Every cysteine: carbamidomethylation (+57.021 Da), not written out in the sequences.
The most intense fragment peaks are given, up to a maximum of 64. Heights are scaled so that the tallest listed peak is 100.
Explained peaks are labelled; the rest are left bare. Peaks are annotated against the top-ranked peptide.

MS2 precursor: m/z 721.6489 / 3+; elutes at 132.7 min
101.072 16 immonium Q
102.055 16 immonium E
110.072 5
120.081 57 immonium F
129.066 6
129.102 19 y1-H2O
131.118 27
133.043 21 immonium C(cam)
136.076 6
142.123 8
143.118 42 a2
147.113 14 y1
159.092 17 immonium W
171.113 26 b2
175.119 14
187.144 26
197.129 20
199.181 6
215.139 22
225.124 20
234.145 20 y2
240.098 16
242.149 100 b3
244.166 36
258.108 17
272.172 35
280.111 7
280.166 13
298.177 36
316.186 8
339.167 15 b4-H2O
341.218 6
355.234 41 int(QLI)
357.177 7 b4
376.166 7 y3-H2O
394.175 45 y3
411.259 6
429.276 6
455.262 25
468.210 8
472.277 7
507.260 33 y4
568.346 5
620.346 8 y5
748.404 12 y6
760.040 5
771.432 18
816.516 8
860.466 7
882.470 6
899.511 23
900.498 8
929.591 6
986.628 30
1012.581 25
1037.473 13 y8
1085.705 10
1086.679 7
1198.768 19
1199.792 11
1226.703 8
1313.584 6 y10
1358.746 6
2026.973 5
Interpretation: GLADFWCFECEQLICSK - very strong
Molecular formula: C95H139N23O29S3
Calculated mass: 2161.9271 Da
Error: -1.0 ppm
Share of listed intensity explained: 47%
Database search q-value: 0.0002
Residues whose order the peaks leave open: G1-L2, F5-C7, F8-E9, C10-E11

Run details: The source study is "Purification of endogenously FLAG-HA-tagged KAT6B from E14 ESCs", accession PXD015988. The sample material stems from Mus musculus. Digested with trypsin. Fragment spectra were generated by HCD and measured on Orbitrap Fusion Lumos.